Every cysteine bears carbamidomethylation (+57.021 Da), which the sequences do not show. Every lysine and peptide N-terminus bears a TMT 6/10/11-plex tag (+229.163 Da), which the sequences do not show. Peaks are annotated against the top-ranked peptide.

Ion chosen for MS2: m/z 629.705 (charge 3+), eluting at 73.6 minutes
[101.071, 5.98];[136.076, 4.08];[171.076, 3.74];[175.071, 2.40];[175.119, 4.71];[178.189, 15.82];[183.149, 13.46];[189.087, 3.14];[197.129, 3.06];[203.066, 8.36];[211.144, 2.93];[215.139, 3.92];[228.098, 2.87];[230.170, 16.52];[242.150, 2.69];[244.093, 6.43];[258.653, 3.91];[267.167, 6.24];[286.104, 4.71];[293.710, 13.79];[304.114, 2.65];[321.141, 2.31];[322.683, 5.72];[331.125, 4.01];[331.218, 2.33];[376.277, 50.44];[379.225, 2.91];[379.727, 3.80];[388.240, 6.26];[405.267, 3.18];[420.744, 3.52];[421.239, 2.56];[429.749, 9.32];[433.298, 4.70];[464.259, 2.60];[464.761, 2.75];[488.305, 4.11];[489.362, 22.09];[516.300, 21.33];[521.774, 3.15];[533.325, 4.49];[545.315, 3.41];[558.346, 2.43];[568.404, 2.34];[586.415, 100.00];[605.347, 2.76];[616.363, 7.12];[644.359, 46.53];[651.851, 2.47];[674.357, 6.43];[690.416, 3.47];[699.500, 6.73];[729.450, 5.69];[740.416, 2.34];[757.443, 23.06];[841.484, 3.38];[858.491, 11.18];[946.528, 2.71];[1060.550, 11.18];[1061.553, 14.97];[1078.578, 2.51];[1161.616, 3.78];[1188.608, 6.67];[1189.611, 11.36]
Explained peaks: 376.277 (y(1) +K); 489.362 (y(2) +I); 586.415 (y(3) +P); 293.710 (y(3)(2+)); 699.500 (y(4) +L); 331.218 (b(1) +T); 388.240 (b(2) +G); 516.300 (b(3) +Q); 644.359 (b(4) +Q); 757.443 (b(5) +L); 858.491 (b(6) +T); 1060.550 (b(8) +SD); 1188.608 (b(9) +Q); 568.404 (y(3)-H2O); 740.416 (b(5)-NH3); 488.305 (a(3)); 616.363 (a(4)); 729.450 (a(5)); 171.076 (internal TS-H2O); 175.071 (internal SD-CO); 183.149 (internal LP-CO); 189.087 (internal TS); 197.129 (internal LT-H2O); 203.066 (internal SD); 211.144 (internal LP); 215.139 (internal LT); 242.150 (internal QL); 244.093 (internal DQ); 286.104 (internal TSD-H2O); 304.114 (internal TSD); 331.125 (internal SDQ); 101.071 (Q immonium); 230.170 (tag ion)
Call: TGQQLTSDQLPIK
P(correct): 99%
Not ruled out: none close
Modified residues: only the fixed ones
Share of listed intensity explained: 74%
Bonds covered: 11 of 12
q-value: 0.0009
Source protein: Target of Nesh-SH3 (ABI3BP, Q7Z7G0)
Protein positions: 1017-1029
Protein's organism: Homo sapiens

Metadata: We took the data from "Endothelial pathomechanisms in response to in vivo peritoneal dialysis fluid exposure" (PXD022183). This sample is of Homo sapiens origin. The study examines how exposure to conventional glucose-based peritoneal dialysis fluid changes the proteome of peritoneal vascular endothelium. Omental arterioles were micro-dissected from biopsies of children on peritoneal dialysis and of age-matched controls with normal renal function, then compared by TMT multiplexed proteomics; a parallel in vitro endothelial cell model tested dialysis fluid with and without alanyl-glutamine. enzyme=trypsin. Fragment spectra were generated by HCD and measured on Q Exactive.